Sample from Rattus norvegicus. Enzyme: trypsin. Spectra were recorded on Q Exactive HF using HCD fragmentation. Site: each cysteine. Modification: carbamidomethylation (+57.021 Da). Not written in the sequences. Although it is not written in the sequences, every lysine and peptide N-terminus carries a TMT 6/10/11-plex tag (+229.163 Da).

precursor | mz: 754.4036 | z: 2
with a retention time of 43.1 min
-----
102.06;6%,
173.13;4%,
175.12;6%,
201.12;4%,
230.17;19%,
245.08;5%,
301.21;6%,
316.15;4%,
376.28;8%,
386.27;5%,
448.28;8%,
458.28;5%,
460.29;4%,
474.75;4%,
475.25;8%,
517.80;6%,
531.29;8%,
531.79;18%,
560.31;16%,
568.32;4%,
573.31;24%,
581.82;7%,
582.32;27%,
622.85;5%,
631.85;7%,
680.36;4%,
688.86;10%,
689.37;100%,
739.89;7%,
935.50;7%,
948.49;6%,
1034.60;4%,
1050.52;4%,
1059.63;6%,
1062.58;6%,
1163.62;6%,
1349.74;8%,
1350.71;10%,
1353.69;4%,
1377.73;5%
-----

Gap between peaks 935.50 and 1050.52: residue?
Between the peaks lies a gap of 115.02, matching aspartate (D), for which the residue mass is 115.03.

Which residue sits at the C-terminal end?
Arginine (R)

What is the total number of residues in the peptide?
Peptide length = 11 residues.

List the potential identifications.
LDDFVETGNIR
Match confidence: near certain

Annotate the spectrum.
y1 175.12; y5 560.31; y6 689.37; y8 935.50; y9 1050.52; b2 458.28; b3 573.31; b6 948.49; imm(E) 102.06; cleaved tag 230.17

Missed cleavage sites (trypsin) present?
The peptide contains none.

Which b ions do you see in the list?
b2, b3 and b6.